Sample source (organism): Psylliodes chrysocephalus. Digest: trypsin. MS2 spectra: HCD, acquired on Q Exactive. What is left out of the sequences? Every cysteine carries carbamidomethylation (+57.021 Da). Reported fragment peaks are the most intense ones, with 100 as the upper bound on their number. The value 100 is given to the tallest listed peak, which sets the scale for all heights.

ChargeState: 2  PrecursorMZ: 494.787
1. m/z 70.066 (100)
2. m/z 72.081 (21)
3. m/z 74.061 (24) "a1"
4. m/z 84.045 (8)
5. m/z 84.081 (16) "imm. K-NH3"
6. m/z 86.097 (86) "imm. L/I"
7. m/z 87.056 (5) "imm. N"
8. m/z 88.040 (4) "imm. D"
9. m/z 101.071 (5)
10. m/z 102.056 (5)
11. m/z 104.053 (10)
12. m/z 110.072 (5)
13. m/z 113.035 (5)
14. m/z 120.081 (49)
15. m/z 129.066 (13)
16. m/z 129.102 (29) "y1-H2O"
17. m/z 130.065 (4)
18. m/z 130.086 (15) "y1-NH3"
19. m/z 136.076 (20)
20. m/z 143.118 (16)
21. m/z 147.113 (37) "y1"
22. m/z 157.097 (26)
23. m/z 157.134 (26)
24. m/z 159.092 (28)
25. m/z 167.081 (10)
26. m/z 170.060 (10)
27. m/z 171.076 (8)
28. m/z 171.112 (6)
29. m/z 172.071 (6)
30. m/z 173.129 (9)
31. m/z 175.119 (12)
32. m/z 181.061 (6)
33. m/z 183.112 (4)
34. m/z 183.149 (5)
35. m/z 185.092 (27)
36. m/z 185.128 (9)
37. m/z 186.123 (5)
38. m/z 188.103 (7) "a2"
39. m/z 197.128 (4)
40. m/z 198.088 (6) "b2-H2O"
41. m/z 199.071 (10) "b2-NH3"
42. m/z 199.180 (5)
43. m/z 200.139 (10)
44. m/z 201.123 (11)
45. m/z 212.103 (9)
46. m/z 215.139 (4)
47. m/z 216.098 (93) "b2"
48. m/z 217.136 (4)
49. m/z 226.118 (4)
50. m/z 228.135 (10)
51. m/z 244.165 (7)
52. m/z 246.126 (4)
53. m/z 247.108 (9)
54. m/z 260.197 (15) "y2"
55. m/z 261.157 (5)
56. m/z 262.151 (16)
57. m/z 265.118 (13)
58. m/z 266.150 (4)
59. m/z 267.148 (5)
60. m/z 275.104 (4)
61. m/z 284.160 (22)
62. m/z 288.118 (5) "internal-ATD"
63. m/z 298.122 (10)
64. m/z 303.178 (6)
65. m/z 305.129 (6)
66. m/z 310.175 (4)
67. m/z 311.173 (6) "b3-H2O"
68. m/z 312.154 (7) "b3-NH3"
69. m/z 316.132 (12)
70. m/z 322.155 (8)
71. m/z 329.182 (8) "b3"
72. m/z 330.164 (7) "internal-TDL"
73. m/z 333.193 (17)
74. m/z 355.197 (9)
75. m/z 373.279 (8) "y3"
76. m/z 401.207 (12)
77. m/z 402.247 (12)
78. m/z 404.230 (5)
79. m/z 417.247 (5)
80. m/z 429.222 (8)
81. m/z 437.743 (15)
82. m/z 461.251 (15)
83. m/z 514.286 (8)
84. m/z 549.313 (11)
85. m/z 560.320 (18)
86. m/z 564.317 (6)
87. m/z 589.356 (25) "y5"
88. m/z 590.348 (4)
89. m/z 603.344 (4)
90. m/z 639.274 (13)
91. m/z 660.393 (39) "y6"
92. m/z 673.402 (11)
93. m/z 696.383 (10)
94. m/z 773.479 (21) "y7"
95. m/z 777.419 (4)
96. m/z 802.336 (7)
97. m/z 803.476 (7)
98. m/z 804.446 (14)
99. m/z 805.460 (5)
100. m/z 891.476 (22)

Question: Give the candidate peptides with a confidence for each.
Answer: TNIATDLLK
Reliability: 99%

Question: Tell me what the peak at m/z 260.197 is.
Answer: At m/z 260.197: y2, corresponding to the last 2 residues (LK), charge 1+.

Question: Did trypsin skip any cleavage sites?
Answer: No site was missed.